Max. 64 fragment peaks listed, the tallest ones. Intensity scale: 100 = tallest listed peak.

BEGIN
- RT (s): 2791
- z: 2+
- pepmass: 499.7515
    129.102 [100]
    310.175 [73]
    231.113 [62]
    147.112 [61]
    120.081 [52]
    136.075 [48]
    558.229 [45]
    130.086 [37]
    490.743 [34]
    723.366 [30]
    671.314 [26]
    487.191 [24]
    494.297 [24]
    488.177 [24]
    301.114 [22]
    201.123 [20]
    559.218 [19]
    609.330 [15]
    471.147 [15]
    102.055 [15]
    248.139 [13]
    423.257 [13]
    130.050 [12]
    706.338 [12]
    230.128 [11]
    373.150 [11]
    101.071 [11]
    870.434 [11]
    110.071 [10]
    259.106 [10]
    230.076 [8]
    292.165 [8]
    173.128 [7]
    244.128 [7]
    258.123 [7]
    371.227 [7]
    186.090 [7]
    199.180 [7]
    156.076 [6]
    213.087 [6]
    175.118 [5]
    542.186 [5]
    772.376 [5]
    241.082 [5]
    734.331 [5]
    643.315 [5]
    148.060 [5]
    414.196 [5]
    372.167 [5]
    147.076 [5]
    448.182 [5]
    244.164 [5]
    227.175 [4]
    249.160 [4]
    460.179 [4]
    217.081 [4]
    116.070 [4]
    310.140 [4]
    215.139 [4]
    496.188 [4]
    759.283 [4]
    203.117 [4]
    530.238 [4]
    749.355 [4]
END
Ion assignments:
y1 +K 147.112
y2 +Y 310.175
y3 +I 423.257
y4 +A 494.297
y6 +ND 723.366
y7 +F 870.434
y1-H2O 129.102
y1-NH3 130.086
y2-H2O 292.165
y6-NH3 706.338
b2-H2O 258.123
b2-NH3 259.106
b3-H2O 372.167
b3-NH3 373.150
b4-H2O 487.191
b4-NH3 488.177
b5-H2O 558.229
b5-NH3 559.218
b6-H2O 671.314
a1 101.071
a2 248.139
precursor-H2O++ 490.743
int. ND 230.076
int. NDA 301.114
int. NDAI 414.196
int. FNDA 448.182
imm(F) 120.081
imm(Y) 136.075
Peptide matches:
* QFNDAIYK (confidence 99%)
PTMs: none
Molecular formula: C46H67N11O14
Monoisotopic mass: 997.4869 Da
Species: Blautia producta
Residues whose order the peaks leave open: N3-D4

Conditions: Sample: Blautia producta ATCC 27340 = DSM 2950. Recorded for this sample: strain: DSM 2950; genome: CP039126; material: cells; time: exponential phase; medium: YCFA; extract: low-molecular-weight fraction, basic depletion (ACN/TEAB). Enzyme used for proteolysis: trypsin. Ions fragmented via HCD.